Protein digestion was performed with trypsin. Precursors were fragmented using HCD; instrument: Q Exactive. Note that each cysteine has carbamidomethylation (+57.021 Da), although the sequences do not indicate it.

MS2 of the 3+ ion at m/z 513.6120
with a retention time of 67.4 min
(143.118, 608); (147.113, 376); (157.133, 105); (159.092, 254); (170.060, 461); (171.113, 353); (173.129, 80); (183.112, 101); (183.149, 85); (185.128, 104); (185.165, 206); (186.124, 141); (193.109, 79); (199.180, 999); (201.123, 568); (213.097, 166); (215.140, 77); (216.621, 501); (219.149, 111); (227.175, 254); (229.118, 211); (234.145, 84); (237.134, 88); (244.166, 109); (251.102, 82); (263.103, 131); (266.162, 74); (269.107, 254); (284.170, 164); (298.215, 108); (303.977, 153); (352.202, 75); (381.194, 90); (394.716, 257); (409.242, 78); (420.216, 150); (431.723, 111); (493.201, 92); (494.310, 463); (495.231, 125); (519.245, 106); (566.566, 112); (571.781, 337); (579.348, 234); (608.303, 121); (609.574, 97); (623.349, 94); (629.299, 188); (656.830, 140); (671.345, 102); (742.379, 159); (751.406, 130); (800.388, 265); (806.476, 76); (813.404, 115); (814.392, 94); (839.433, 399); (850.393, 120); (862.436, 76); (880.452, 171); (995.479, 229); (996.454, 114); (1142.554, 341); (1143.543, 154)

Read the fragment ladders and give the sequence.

The neutral mass of the precursor (m/z 513.6120, 3+) is 1537.814 Da.

y series, read from the C-terminus, beginning at water plus a proton (19.018):
y1 147.113: +128.095 = K
y2 284.170: +137.057 = H
y4 494.310: +210.140 = a gap (could be L/I + P, in either order)
y5 623.349: +129.039 = E
y6 751.406: +128.057 = Q
y7 880.452: +129.046 = E
y8 995.479: +115.027 = D
Subtracting the last y ion from MH+: 543.34 = an unassigned stretch

b-ion series, N-terminus onward, starting at 1.007 (a proton):
b2 227.175: +226.168 = possibly L/I + L/I
b3 298.215: +71.040 = A

Across the two ladders, b 298.215 to the complement of y 995.479: 246.13 = a gap (could be F + V, in either order)

Partial sequence: [226.168]A[246.13]DEQE[210.140]HK.

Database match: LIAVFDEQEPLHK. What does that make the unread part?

- LI: calculated 226.168, observed 226.168
- VF: calculated 246.137, observed 246.13
- PL: calculated 210.137, observed 210.140
The peptide's calculated mass is 1537.814 Da.

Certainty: 99%
Assignments:
147.113	y1
199.180	a2
227.175	b2
266.162	y2-H2O
284.170	y2
298.215	b3
431.723	y7-H2O 2+
494.310	y4
571.781	y9 2+
623.349	y5
656.830	y11 2+
751.406	y6
862.436	y7-H2O
880.452	y7
995.479	y8
1142.554	b10